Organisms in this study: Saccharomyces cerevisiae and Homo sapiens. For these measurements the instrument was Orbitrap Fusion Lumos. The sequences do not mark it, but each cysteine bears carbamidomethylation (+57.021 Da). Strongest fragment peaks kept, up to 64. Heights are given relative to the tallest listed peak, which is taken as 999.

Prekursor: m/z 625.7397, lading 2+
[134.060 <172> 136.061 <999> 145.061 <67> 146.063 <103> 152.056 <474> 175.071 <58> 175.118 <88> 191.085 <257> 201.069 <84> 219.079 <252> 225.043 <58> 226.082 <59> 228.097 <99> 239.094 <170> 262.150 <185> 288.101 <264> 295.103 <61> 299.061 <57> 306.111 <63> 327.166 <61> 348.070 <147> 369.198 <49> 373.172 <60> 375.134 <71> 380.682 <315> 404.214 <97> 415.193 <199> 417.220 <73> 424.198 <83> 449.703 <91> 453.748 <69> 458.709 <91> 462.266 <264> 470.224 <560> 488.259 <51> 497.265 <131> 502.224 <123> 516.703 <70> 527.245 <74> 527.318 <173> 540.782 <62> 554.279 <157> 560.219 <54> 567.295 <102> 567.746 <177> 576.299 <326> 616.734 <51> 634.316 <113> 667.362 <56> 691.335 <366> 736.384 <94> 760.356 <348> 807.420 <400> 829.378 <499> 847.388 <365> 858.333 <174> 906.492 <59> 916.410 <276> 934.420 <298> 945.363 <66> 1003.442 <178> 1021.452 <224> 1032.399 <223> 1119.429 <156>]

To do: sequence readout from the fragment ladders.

The precursor has m/z 625.7397 and charge 2+, which gives a neutral mass of 1249.465 Da.

Start at 19.018 (water plus a proton) and follow the y series from the C-terminus:
y1 175.118: +156.100 = R
y2 262.150: +87.032 = S
y4 462.266: +200.116 = a gap that fits L/I + S, or T + V (order open)
y6 634.316: +172.050 = a gap that fits D + G (order open)
y7 691.335: +57.019 = G
y8 858.333: +166.998 = S(+79.97)
y9 945.363: +87.030 = S
y10 1032.399: +87.036 = S
y11 1119.429: +87.030 = S
Remaining mass between the last y ion and MH+: 131.04 = M

The b ladder begins at 1.007 (a proton) and is read from the N-terminus:
b2 219.079: +218.072 = a gap that fits A + M(+15.99), or M + S (order open)
b3 306.111: +87.032 = S

Together the steps give MSSSS(+79.97)G<172.050><200.116>SR, with each open stretch written as its mass.

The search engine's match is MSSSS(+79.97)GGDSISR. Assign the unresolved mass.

172.050 Da is GD, whose residues add up to 172.048.
200.116 Da is SI, whose residues add up to 200.116.
Its calculated mass is 1249.465 Da, and the precursor gives 1249.465.

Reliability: 99%
Interpreted peaks: y1+ 175.118; a2+ 191.085; b2-H2O+ 201.069; b2+ 219.079; y2+ 262.150; b3-H2O+ 288.101; b3+ 306.111; int GDSI 373.172; b4-H2O+ 375.134; y8-H3PO4++ 380.682; y9-H3PO4++ 424.198; y4+ 462.266; y10++ 516.703; y11++ 560.219; parent-H2O++ 616.734; y6+ 634.316; y7+ 691.335; y8-H3PO4+ 760.356; y9-H3PO4+ 847.388; y8+ 858.333; y10-H3PO4+ 934.420; y9+ 945.363; y11-H3PO4+ 1021.452; y10+ 1032.399; y11+ 1119.429